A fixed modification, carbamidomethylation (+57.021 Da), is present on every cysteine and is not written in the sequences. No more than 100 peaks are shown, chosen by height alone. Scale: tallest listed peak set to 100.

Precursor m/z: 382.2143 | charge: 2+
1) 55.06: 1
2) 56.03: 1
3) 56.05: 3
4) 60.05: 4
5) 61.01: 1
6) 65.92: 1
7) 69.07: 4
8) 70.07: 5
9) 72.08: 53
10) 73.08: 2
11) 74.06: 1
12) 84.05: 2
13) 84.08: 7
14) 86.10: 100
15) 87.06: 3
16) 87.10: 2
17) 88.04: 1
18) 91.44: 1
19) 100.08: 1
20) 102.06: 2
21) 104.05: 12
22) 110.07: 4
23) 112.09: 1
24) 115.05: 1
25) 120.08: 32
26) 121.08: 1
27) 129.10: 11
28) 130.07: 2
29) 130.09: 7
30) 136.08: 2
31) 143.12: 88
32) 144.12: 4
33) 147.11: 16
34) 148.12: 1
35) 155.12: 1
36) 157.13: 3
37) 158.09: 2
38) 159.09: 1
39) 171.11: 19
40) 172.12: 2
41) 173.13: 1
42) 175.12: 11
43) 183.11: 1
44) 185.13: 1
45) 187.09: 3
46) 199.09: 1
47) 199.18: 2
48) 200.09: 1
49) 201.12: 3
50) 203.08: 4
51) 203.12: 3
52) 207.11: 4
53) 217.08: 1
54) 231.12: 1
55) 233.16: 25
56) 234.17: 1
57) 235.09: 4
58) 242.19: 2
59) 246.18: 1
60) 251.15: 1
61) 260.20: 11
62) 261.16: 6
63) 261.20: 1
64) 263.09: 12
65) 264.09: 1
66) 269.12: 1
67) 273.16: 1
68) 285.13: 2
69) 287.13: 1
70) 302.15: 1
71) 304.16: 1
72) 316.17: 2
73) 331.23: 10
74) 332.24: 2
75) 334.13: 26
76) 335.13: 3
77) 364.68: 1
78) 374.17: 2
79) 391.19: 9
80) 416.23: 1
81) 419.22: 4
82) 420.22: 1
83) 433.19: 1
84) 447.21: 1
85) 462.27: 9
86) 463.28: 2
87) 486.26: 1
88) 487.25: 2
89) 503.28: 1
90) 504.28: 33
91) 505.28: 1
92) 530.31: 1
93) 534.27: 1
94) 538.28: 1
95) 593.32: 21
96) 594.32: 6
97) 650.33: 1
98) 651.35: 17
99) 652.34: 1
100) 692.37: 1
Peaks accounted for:
147.11  y1+
260.20  y2+
331.23  y3+
462.27  y4+
593.32  y5+
171.11  b2+
302.15  b3+
433.19  b4+
129.10  y1-H2O+
130.09  y1-NH3+
242.19  y2-H2O+
143.12  a2+
157.13  int AI-CO
185.13  int AI
203.08  int MA
203.12  int VM-CO
231.12  int VM
235.09  int MM-CO
263.09  int MM
316.17  int MAI
334.13  int MMA
447.21  int MMAI
72.08  Imm-V
84.08  Imm-K-NH3
86.10  Imm-L/I
104.05  Imm-M
73.08  Imm-V iso1
87.10  Imm-L/I iso1
144.12  a2+ iso1
148.12  y1+ iso1
172.12  b2+ iso1
261.20  y2+ iso1
264.09  int MM iso1
332.24  y3+ iso1
335.13  int MMA iso1
463.28  y4+ iso1
594.32  y5+ iso1
ID: AVMMAIK
P(correct): 0.99
Molecular formula: C33H62N8O8S2 | Calculated monoisotopic mass: 762.4132 Da | Precursor mass error: +1.1 ppm | Share of listed intensity explained: 66% | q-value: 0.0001 | Protein match: Isoleucine--tRNA ligase, cytoplasmic (Iars1, Q8BU30) | Neutral mass: 762.414 Da | Order not fixed by the main ion series: A1-V2

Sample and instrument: Taxon: Mus musculus. Streptavidin bead pull-down of biotinylated proteins from TurboID-MFN2 expressing cells; LC-MS/MS on Q Exactive. Sample conditions: strain: B16F10; material: cells; genotype: stable expression of TurboID-MFN2; extract: streptavidin pull-down of biotinylated proteins. Digest: trypsin. Acquisition details: instrument Q Exactive, fragmentation HCD.